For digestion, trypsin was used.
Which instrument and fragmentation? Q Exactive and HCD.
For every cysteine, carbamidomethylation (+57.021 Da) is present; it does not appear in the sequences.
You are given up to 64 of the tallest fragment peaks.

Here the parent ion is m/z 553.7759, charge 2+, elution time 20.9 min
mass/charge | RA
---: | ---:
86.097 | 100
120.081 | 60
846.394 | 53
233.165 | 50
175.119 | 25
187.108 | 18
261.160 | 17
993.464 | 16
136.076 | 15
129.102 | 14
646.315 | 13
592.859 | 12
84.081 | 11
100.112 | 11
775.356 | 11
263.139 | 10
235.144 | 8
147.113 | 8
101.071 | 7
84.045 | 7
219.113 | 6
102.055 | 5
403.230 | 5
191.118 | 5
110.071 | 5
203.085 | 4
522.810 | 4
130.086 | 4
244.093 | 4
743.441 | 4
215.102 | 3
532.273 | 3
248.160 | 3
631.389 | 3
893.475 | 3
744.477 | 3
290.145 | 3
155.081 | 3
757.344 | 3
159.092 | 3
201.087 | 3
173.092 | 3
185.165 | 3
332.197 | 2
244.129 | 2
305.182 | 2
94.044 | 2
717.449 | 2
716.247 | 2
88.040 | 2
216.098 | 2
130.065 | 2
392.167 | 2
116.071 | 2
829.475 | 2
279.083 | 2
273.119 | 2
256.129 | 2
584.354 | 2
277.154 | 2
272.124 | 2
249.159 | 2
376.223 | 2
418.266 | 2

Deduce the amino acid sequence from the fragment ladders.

With m/z 553.7759 and charge 2+, the precursor has a neutral mass of 1105.537 Da.

The y series is read from the C-terminus and starts from water plus a proton (19.018):
y1 175.119: +156.101 = R
y2 290.145: +115.026 = D
y3 403.230: +113.085 = L/I
y4 532.273: +129.043 = E
y5 646.315: +114.042 = N
y6 775.356: +129.041 = E
y7 846.394: +71.038 = A
y8 993.464: +147.070 = F
Step from the last y ion to MH+: 113.08 = L/I

In the b series, reading runs from the N-terminus and begins at a proton (1.007):
b2 261.160: +260.153 = tentatively F + L/I, order unknown
b3 332.197: +71.037 = A

The sequence assigned to this spectrum is IFAENEIDR, and its computed mass is 1105.540 Da. The ladders do not distinguish L from I.

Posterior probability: 99%
Ion assignments: y1+ 175.119 | y2+ 290.145 | y3+ 403.230 | y4+ 532.273 | y5+ 646.315 | y6+ 775.356 | y7+ 846.394 | y8+ 993.464 | b2+ 261.160 | b3+ 332.197 | y2-NH3+ 273.119 | y6-H2O+ 757.344 | a2+ 233.165 | internal-AE-CO 173.092 | internal-FA-CO 191.118 | internal-AE 201.087 | internal-EN-CO 216.098 | internal-FA 219.113 | internal-EN 244.093 | Imm-E-H2O 84.045 | Imm-L/I 86.097 | Imm-D 88.040 | Imm-E 102.055 | Imm-F 120.081